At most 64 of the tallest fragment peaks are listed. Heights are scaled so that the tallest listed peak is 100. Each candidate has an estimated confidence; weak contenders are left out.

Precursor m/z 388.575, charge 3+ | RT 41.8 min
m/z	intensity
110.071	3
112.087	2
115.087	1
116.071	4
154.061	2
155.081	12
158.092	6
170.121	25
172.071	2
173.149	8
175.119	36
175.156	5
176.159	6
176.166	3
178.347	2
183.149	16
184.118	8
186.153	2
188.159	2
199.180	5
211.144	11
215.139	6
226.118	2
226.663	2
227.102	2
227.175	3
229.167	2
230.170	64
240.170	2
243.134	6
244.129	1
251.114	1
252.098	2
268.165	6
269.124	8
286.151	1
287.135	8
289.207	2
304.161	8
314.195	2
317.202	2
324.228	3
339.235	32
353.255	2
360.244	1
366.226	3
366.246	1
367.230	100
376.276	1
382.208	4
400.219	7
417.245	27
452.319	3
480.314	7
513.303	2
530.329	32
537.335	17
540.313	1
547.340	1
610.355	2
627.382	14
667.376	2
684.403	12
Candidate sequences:
1. [TMT6plex]-HIGPLLER (prob. 0.99)
Modified residues: a TMT 6/10/11-plex tag on the N-terminus | Molecular formula: C50[13C]4H91N14[15N]O13 | Calculated mass: 1162.7025 Da | Bonds covered: 7 of 7 | Order not fixed by the main ion series: none
Assigned peaks: y1 175.119, y2 304.161, y3 417.245, y4 530.329, y5 627.382, y5^2+ 314.195, y6 684.403, b1 367.230, b1^2+ 184.118, b2 480.314, b3 537.335, y1-17 158.092, y2-18 286.151, y2-17 287.135, y3-17 400.219, y4-17 513.303, y5-17 610.355, y6-17 667.376, a1 339.235, a2 452.319, int. GP 155.081, int. PL-28 183.149, int. LL-28 199.180, int. PL 211.144, int. LE-28 215.139, int. LL 227.175, int. LE 243.134, int. IGP 268.165, int. PLL 324.228, immonium H 110.071, immonium R-17 112.087, cleaved tag 230.170

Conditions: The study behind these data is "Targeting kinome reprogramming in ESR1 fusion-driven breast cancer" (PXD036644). Species listed for the study: Homo sapiens and Mus musculus. The digesting enzyme was trypsin. Instrument: LTQ Orbitrap, HCD.